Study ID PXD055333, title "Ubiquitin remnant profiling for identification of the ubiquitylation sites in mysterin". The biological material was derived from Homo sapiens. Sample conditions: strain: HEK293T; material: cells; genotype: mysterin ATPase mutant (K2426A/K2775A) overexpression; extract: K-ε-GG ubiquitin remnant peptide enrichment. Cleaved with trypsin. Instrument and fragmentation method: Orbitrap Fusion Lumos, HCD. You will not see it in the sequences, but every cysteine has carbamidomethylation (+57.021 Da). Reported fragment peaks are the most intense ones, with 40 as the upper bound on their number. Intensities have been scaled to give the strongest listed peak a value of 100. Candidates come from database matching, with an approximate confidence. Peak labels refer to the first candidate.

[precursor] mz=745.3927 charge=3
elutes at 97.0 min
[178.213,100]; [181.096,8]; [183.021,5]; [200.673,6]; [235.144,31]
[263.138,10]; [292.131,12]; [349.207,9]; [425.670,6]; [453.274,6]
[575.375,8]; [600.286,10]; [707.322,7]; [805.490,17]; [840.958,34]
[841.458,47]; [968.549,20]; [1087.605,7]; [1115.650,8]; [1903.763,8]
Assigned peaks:
349.207,y3
575.375,y5
805.490,y7
968.549,y8
840.958,y13^2
263.138,b2
235.144,a2
841.458,y13^2 isotope
Shortlist:
  YVYQPMEK(gg)LYMVLITTK: 0.90
Elemental formula: C104H164N22O28S2
Bond coverage: 6 of 16
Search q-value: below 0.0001
Protein's organism: Homo sapiens
Observed mass: 2233.156 Da
Order not fixed by the main ion series: Y1-V2, Y3-Q4, P5-L9, M11-V12, T15-K17